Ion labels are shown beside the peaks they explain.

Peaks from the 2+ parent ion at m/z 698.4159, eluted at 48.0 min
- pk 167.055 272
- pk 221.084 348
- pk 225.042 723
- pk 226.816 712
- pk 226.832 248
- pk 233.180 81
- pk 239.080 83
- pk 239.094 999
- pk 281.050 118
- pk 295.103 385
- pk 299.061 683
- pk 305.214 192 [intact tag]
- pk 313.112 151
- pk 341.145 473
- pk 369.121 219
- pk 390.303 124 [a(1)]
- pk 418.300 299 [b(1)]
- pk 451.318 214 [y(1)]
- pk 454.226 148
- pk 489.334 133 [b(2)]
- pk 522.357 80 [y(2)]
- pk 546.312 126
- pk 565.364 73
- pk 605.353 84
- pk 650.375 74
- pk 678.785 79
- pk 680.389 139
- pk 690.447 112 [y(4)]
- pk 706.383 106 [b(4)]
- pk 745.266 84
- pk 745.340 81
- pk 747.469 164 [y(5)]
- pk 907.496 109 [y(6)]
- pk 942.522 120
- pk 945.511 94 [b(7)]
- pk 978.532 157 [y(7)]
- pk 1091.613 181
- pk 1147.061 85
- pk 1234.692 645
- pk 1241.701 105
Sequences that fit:
#1 [TMTpro]-IAC[Carbamidomethyl]GPAAK[TMTpro] [confident]
Modified residues: a TMTpro tag on the N-terminus, carbamidomethylation on C3 and a TMTpro tag on K8; Theoretical neutral mass: 1394.8201 Da; Share of listed intensity explained: 19%; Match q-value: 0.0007; Taxon: Bdellovibrio bacteriovorus; Measured neutral mass: 1394.817 Da; Order not shown by the fragments: P5-A6

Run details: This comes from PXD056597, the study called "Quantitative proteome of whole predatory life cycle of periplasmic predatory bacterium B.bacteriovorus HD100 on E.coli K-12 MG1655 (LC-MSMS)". Sample from Bdellovibrio bacteriovorus HD100. The sample: strain: HD100 and K-12 MG1655; material: cell pellet; genotype: wild type; medium: Ca/HEPES buffer. Proteolytic enzyme: trypsin. Measurements were performed with Orbitrap Fusion Lumos as the instrument.